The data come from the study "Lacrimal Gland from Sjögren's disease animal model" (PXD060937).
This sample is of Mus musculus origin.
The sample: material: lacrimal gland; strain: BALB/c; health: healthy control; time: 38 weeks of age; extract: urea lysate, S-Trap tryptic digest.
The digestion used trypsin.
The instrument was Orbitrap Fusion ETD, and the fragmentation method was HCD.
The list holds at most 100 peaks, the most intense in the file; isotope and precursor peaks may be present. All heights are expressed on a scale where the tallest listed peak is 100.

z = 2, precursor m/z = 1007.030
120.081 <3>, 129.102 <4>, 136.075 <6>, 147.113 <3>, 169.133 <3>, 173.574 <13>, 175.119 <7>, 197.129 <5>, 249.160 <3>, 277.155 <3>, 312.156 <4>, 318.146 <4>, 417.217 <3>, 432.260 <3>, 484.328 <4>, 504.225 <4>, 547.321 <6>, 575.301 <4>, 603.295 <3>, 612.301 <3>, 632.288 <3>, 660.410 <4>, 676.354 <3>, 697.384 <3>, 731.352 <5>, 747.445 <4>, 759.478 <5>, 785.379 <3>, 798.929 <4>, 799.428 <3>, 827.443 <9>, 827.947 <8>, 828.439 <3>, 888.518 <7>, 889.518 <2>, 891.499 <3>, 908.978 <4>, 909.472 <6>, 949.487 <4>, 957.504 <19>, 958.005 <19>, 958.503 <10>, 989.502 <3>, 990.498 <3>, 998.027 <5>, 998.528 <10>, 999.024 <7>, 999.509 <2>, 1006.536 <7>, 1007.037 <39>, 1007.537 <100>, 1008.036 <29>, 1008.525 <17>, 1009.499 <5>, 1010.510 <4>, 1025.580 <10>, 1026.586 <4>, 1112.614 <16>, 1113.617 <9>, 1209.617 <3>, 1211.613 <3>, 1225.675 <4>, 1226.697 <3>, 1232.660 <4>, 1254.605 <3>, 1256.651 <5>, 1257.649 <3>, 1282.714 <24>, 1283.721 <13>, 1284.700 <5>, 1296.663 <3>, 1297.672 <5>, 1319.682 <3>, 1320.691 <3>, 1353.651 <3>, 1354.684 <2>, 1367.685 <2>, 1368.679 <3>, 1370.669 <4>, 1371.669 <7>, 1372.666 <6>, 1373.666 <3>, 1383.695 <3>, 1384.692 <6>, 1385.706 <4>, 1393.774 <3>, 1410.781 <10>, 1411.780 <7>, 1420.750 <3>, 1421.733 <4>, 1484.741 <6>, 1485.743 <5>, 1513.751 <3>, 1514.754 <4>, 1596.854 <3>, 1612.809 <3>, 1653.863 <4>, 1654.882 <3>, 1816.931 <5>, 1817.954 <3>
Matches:
  VPYGWQGLSHEVIASTLR: 99%
Calculated monoisotopic mass: 2012.0480 Da | Share of listed intensity explained: 49% | Backbone bonds with an ion: 14 of 17 | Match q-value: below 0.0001 | Precursor neutral mass: 2012.045 Da
Ion assignments: 175.119 y1, 547.321 y5, 660.410 y6, 759.478 y7, 888.518 y8, 1025.580 y9, 1112.614 y10, 1225.675 y11, 1282.714 y12, 1410.781 y13, 1596.854 y14, 798.929 y14²⁺, 1653.863 y15, 827.443 y15²⁺, 1816.931 y16, 908.978 y16²⁺, 957.504 y17²⁺, 197.129 b2, 417.217 b4, 603.295 b5, 731.352 b6, 1254.605 b11, 1353.651 b12, 1393.774 y13-NH3, 697.384 y13-NH3²⁺, 169.133 a2, 575.301 a5, 998.027 prec-H2O²⁺, 998.528 prec-NH3²⁺, 1007.037 prec²⁺, 318.146 internal PYG, 504.225 internal PYGW, 632.288 internal PYGWQ, 136.075 immonium Y, 799.428 y14²⁺ iso1, 827.947 y15²⁺ iso1, 889.518 y8 iso1, 909.472 y16²⁺ iso1, 958.005 y17²⁺ iso1, 958.503 y17²⁺ iso2, 999.024 prec-NH3²⁺ iso1, 1026.586 y9 iso1, 1113.617 y10 iso1, 1283.721 y12 iso1, 1411.780 y13 iso1